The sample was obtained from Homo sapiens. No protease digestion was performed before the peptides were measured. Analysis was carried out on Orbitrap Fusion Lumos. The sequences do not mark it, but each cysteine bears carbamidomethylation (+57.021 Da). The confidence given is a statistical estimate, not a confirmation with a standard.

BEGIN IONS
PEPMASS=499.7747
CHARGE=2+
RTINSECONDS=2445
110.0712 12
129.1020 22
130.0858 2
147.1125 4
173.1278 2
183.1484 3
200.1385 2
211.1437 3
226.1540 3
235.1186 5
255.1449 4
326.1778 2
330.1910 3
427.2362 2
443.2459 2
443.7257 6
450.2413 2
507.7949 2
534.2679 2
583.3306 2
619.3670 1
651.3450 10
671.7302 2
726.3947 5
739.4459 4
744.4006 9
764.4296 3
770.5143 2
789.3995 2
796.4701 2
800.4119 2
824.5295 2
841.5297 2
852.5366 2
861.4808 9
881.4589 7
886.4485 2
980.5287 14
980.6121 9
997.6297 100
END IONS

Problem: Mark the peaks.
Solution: Imm-H at 110.0712 | y6+ at 651.3450 | y8+ at 861.4808 | b7+ at 744.4006 | b8+ at 881.4589 | b7-H2O+ at 726.3947 | b2+ at 235.1186 | y2+ at 255.1449 | y7+ at 764.4296 | b3-H2O+ at 330.1910 | int. PEVAH at 534.2679 | y3+ at 326.1778

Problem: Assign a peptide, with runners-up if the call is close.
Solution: HPLPEVAHV - 0.99

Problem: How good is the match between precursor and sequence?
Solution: By calculation the m/z is 499.7745, which means an error of +0.3 ppm.

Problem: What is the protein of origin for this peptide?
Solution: Cytochrome c oxidase subunit 4 isoform 1, mitochondrial (COX4I1, P13073), residues 44 to 52.

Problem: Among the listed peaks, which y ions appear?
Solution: y2, y3, y6, y7 and y8.

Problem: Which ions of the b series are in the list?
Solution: b2, b7 and b8.